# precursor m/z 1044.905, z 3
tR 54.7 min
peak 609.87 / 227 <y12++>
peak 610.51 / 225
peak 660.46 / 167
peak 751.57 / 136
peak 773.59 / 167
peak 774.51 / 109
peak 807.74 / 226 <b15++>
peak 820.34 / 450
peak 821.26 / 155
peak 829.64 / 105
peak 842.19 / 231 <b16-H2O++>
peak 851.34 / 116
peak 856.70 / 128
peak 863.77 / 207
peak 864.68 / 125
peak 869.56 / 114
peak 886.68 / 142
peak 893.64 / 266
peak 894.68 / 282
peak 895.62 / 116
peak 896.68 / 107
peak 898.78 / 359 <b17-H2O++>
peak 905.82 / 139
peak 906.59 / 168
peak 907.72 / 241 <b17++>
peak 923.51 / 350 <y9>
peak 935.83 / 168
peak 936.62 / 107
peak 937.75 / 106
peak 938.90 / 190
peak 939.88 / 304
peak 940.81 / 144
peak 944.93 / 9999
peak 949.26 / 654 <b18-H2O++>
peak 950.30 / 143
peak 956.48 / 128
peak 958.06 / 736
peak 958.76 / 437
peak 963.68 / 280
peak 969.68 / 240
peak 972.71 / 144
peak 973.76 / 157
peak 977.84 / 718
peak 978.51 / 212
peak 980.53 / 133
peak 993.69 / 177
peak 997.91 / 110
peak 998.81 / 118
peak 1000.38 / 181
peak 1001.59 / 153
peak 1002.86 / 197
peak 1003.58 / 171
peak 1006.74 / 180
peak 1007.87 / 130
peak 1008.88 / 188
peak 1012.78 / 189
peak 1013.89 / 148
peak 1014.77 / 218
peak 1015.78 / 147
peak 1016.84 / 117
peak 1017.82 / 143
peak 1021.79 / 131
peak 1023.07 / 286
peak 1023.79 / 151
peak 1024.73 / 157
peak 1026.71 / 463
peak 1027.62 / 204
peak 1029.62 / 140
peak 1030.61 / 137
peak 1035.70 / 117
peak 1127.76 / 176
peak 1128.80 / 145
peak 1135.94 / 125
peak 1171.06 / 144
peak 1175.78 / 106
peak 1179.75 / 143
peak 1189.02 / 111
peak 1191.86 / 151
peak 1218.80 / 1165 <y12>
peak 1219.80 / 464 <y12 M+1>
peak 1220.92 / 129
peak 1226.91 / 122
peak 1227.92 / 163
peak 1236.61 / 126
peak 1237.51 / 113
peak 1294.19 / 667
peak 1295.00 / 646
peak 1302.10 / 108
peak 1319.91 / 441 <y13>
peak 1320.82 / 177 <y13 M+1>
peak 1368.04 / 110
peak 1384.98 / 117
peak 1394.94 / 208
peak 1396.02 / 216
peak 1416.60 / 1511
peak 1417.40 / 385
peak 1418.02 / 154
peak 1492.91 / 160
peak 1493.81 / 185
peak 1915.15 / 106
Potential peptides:
- TPVLQVHPLESPAMISLTPPTTATGVFSLK - 90%
PTMs: none
Molecular formula: C143H234N34O42S
Share of listed intensity explained: 14%
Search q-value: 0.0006

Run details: Recorded for this sample: run type: standard; material: synthetic tryptic peptide pool. Instrument and fragmentation method: Orbitrap Fusion ETD, CID. Low-resolution MS/MS; allow 0.5 m/z on fragment masses. These are synthetic peptides, not a digest.